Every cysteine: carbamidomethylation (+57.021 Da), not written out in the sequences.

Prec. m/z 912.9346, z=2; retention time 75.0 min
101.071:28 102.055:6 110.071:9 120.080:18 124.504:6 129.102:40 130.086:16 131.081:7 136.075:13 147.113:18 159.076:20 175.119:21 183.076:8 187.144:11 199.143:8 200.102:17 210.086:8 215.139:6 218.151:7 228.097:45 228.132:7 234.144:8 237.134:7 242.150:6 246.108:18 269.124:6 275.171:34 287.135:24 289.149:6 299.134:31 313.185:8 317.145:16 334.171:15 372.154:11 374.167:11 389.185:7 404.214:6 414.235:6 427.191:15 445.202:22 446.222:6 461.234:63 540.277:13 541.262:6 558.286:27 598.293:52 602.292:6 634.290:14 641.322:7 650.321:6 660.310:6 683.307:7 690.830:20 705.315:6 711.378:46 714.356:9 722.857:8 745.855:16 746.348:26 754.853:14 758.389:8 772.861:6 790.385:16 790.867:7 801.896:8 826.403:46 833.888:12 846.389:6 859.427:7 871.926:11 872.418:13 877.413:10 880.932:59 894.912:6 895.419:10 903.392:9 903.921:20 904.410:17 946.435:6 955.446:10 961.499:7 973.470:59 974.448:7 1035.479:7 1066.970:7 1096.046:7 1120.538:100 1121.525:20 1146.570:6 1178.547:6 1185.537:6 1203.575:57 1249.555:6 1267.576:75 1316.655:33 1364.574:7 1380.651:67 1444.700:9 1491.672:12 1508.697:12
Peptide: ASSAQLM[+15.9949]FFDLHGEGAK (prob. 99%)
Modifications: oxidation on M7; Bonds covered: 16 of 16; Source protein: Lysine--tRNA ligase (AXG93_1862s1350, A0A176W7Y4); Position in protein: 145-161; Observed mass: 1823.855 Da; Residues the ladder does not order: none
Fragment annotation: 101.071 is immonium Q, 102.055 is immonium E, 110.071 is immonium H, 120.080 is immonium F, 129.102 is y1-H2O, 130.086 is y1-NH3, 131.081 is a2, 147.113 is y1, 159.076 is b2, 200.102 is int. AQ, 218.151 is y2, 228.097 is b3-H2O, 242.150 is int. QL, 246.108 is b3, 269.124 is int. SAQ-H2O, 275.171 is y3, 287.135 is int. SAQ, 289.149 is a4, 299.134 is b4-H2O, 313.185 is int. AQL, 317.145 is b4, 374.167 is int. SSAQ, 389.185 is int. QLM[+15.9949], 404.214 is y4, 427.191 is b5-H2O, 445.202 is b5, 461.234 is y5, 540.277 is b6-H2O, 541.262 is b6-NH3, 558.286 is b6, 598.293 is y6, 602.292 is y11-CH4SO 2+, 634.290 is y11 2+, 641.322 is b7-CH4SO, 690.830 is y12 2+, 705.315 is b7, 711.378 is y7, 745.855 is y13-H2O 2+, 746.348 is y13-NH3 2+, 790.385 is y14 2+, 801.896 is y15-CH4SO 2+, 826.403 is y8, 833.888 is y15 2+, 877.413 is y16 2+, 880.932 is parent-CH4SO 2+, 903.921 is parent-H2O 2+, 904.410 is parent-NH3 2+, 973.470 is y9, 1120.538 is y10, 1203.575 is y11-CH4SO, 1249.555 is y11-H2O, 1267.576 is y11, 1316.655 is y12-CH4SO, 1380.651 is y12

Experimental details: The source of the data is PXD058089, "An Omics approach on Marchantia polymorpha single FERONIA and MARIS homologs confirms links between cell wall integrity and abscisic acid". In terms of species, the sample is from Marchantia polymorpha. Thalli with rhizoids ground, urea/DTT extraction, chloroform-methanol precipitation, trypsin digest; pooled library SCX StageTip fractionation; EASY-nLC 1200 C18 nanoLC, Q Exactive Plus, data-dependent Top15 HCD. Digestion of the proteins employed trypsin. Setup: Q Exactive Plus, HCD.